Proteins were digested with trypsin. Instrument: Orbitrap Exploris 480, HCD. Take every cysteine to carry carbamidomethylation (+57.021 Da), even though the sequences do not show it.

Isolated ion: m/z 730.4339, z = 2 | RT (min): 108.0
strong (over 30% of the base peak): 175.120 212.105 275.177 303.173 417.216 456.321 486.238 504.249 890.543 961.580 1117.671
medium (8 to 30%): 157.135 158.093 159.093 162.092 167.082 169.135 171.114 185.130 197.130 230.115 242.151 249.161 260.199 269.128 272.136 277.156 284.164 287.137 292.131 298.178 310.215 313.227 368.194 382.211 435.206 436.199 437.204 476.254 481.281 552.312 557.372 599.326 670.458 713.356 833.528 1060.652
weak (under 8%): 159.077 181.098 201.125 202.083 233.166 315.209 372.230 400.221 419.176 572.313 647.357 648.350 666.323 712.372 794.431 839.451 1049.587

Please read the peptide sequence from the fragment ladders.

The precursor appears at m/z 730.4339 with charge 2+; its neutral mass is 1458.853 Da.

Here is the y series, read from the C-terminus and starting from water plus a proton (19.018):
y2 260.199: +241.181 = a gap, perhaps K + L/I
y4 456.321: +196.122 = a gap, perhaps P + V
y5 557.372: +101.051 = T
y6 670.458: +113.086 = L/I
y7 833.528: +163.070 = Y
y8 890.543: +57.015 = G
y9 961.580: +71.037 = A
y10 1060.652: +99.072 = V
y11 1117.671: +57.019 = G
Between the last y ion and the whole peptide (MH+): 342.19 = a gap, perhaps R + W

b series, read from the N-terminus, starting from a proton (1.007):
b2 159.077: +158.070 = a gap, perhaps A + S, or G + T
b3 230.115: +71.038 = A
b5 400.221: +170.106 = a gap, perhaps A + V, or G + L/I

Given the precursor mass, the b ion at 230.115 and the y ion at 1117.671 break bonds that are 113.08 apart: L/I

That gives [gap 158.070]ALGVAGYLT[gap 196.122][gap 241.181]; these steps do not settle the rest. L = Leu or Ile.

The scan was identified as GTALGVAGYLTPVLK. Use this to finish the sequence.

GT accounts for the 158.070 gap (calc. 158.069).
PV accounts for the 196.122 gap (calc. 196.121).
LK accounts for the 241.181 gap (calc. 241.179).
Peptide mass: 1458.845 Da (calculated).

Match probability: 0.99
Marked peaks: y_4 (456.321); b_3-18 (212.105); y_9 (961.580); y_8 (890.543); y_11 (1117.671); b_3 (230.115); y_5 (557.372); y_2 (260.199); int PV (197.130); int YL (277.156); b_6-18 (481.281); y_10 (1060.652); int YL-28 (249.161); int PVL (310.215); int PV-28 (169.135); int ALG (242.151); y_6 (670.458); int AL-28 (157.135); int TPV (298.178); int AL (185.130); b_5-18 (382.211); b_7-18 (552.312); int AGY (292.131); int LG (171.114); y_7 (833.528); b_2 (159.077); b_5 (400.221); a_5 (372.230)